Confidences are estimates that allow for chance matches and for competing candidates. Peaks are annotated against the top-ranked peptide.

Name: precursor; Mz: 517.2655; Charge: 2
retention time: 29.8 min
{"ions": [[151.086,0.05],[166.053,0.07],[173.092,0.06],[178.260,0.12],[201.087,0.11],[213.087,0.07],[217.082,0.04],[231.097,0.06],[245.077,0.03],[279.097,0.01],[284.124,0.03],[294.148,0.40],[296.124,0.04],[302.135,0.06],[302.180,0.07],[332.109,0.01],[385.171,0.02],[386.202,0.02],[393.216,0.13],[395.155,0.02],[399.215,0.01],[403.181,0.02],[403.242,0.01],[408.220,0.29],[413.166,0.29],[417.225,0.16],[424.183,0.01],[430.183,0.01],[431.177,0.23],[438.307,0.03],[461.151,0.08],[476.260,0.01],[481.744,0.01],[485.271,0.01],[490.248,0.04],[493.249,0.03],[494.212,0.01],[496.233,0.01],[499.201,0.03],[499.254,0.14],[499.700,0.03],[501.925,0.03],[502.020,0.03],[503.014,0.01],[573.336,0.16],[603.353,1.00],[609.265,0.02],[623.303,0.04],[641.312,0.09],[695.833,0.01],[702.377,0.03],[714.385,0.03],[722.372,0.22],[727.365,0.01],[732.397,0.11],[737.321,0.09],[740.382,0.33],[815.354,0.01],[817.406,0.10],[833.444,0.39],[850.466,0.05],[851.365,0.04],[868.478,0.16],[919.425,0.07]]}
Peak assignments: 166.053 y1+, 294.148 y2+, 393.216 y3+, 603.353 y5+, 302.180 y5++, 732.397 y6+, 833.444 y7+, 417.225 y7++, 481.744 y8++, 201.087 b2+, 302.135 b3+, 431.177 b4+, 641.312 b6+, 740.382 b7+, 868.478 b8+, 714.385 y6-H2O+, 408.220 y7-H2O++, 284.124 b3-H2O+, 413.166 b4-H2O+, 623.303 b6-H2O+, 722.372 b7-H2O+, 850.466 b8-H2O+, 173.092 a2+, 403.181 a4+, 213.087 internal ET-H2O, 231.097 internal ET, 438.307 internal PIVK
Proposed sequence: AETEPIVKM[+15.9949] (prob. 0.99)
Molecular formula: C44H76N10O16S
Calculated mass: 1032.5161 Da
Precursor mass error: +0.3 ppm
Explained intensity: 76%
Bond coverage: 7 of 8
Source protein: Eukaryotic translation initiation factor 3 subunit E (EIF3E, P60228)
Observed mass: 1032.516 Da
Residues the ladder does not order: P5-I6
Probable co-eluting peptide: SEDEPTRSL (2+), giving 217.082 b2+, 332.109 b3+, 461.151 b4+, 573.336 y5+, 702.377 y6+, 815.354 b7+, 817.406 y7+

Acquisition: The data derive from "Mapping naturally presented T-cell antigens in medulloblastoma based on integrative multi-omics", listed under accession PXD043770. The origin of the sample is Homo sapiens. Proteolytic digestion was not part of the sample preparation. Instrument: Orbitrap Fusion Lumos; fragmentation: CID.